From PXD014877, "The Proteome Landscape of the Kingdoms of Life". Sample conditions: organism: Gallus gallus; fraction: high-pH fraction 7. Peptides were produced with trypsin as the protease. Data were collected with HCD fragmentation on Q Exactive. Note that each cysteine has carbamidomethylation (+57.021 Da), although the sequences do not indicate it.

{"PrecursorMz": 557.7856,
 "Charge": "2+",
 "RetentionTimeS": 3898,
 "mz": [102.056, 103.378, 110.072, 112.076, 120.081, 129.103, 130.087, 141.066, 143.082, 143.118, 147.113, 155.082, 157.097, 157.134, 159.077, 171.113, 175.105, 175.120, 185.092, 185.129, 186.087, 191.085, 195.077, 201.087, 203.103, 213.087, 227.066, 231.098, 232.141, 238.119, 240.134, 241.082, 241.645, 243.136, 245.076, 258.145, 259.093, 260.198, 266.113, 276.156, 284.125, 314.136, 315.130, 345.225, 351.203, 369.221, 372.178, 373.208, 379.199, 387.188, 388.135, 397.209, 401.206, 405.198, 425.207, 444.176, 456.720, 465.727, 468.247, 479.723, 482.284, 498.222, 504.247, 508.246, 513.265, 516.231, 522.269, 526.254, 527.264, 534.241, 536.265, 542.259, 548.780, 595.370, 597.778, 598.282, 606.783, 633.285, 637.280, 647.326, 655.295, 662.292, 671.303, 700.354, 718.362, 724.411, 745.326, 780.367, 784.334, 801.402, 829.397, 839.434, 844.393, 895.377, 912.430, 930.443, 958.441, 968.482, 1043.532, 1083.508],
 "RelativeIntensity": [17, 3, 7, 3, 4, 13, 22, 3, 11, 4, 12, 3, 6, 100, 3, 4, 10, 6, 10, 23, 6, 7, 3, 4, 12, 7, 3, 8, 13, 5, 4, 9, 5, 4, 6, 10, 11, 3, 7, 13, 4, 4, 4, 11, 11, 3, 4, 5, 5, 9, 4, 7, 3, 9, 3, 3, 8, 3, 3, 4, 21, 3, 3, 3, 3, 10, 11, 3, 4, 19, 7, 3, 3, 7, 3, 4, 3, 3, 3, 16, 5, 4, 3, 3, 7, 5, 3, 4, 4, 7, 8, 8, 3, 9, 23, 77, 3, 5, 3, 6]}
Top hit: ALET[Dehydrated]AIEEEK
Estimated probability: 0.85
Precursor error: +1.1 ppm | Explained intensity: 62% | Bond coverage: 9 of 9 | Protein's organism: Gallus gallus | Order not fixed by the main ion series: none
Labelled peaks:
  102.056 immonium E
  129.103 y1-H2O
  130.087 y1-NH3
  147.113 y1
  155.082 int(T[Dehydrated]A)
  157.134 a2
  185.092 int(ET[Dehydrated]-CO)
  185.129 b2
  195.077 int(ET[Dehydrated]-H2O)
  213.087 int(ET[Dehydrated])
  231.098 int(EE-CO)
  241.082 int(EE-H2O)
  243.136 int(LE)
  258.145 y2-H2O
  259.093 int(EE)
  266.113 int(ET[Dehydrated]A-H2O)
  276.156 y2
  284.125 int(ET[Dehydrated]A)
  372.178 int(IEE)
  379.199 b4-H2O
  387.188 y3-H2O
  388.135 int(EEE)
  397.209 b4
  401.206 y7 2+
  405.198 y3
  456.720 y8-H2O 2+
  465.727 y8 2+
  468.247 b5
  513.265 y9-H2O 2+
  516.231 y4-H2O
  522.269 y9 2+
  534.241 y4
  548.780 p-H2O 2+
  647.326 y5
  700.354 y6-H2O
  718.362 y6
  801.402 y7
  912.430 y8-H2O
  930.443 y8
  1043.532 y9